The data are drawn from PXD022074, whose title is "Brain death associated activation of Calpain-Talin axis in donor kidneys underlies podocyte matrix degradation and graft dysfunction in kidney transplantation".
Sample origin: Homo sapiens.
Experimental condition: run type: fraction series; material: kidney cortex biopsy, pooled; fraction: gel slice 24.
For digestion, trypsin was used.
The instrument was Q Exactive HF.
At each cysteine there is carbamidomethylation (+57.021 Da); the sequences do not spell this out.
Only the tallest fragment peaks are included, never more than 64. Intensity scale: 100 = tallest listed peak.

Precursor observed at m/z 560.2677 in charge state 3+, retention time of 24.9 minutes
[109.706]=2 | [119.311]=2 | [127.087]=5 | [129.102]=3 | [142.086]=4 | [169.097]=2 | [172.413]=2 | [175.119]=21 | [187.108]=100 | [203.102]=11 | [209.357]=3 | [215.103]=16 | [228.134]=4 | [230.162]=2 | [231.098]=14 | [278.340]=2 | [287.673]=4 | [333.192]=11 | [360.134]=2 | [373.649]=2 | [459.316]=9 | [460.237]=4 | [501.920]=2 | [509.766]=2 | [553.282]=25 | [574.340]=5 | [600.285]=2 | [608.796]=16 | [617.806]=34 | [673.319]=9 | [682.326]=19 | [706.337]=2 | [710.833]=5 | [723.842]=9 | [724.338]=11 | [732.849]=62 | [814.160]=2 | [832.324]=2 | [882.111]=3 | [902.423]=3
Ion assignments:
y1: 175.119
y3: 459.316
y3²⁺: 230.162
y4: 574.340
y4²⁺: 287.673
y7²⁺: 460.237
y8²⁺: 509.766
y9²⁺: 553.282
y10²⁺: 617.806
y11²⁺: 682.326
y12²⁺: 732.849
b2: 215.103
y7-NH3: 902.423
y10-H2O²⁺: 608.796
y11-H2O²⁺: 673.319
y12-H2O²⁺: 723.842
y12-NH3²⁺: 724.338
a2: 187.108
int. TE-CO: 203.102
int. TE: 231.098
Sequence: DVTEESVTEDDKRR, 0.99
Chemical formula: C66H111N21O30
Calculated mass: 1677.7806 Da
Precursor mass error: +0.4 ppm
Source protein: Overexpressed in colon carcinoma 1 protein (OCC1, Q8TAD7)
Protein positions: 23-36
Measured neutral mass: 1677.781 Da